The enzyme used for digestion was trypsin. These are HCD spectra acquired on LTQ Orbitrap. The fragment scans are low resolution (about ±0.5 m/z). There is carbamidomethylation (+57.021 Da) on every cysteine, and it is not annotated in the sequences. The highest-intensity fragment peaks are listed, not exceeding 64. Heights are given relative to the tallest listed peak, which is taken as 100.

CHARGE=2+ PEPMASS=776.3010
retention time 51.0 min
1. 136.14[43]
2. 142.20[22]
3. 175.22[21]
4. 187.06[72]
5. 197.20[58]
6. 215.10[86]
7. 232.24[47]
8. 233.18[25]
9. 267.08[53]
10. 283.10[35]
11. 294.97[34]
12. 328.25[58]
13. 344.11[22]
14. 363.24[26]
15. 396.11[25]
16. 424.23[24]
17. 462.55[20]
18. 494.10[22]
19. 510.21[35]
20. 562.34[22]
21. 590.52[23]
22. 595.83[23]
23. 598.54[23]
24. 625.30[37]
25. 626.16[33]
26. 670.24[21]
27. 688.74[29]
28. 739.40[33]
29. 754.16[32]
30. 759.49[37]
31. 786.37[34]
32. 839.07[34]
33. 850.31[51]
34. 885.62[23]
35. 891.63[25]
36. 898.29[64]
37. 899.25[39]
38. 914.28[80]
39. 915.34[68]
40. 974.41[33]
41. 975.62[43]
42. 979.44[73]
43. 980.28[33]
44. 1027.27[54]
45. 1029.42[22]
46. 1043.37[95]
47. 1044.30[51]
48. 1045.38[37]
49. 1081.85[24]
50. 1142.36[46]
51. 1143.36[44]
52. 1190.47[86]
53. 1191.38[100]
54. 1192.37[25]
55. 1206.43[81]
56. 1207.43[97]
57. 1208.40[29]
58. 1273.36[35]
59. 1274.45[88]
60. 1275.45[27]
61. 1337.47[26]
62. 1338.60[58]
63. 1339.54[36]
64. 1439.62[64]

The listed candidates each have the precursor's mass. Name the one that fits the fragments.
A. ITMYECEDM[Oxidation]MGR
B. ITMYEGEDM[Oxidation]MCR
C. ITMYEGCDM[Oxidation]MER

A, peptide ITMYECEDM[Oxidation]MGR. Matches (b and y ions) = 11 for A, 6 for B and 6 for C.

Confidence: fairly confident
Alternatives: ITMYECEDMM[Oxidation]GR, doubtful
Labelled peaks (top candidate):
y8	1043.37
b2	215.10
y9	1206.43
y7	914.28
a2	187.06
b2-H2O	197.20
b3-H2O	328.25
y8 M+1	1044.30
y2	232.24
immonium Y	136.14
y5	625.30
y4	510.21
y6	754.16
y3	363.24
y10	1337.47
y1	175.22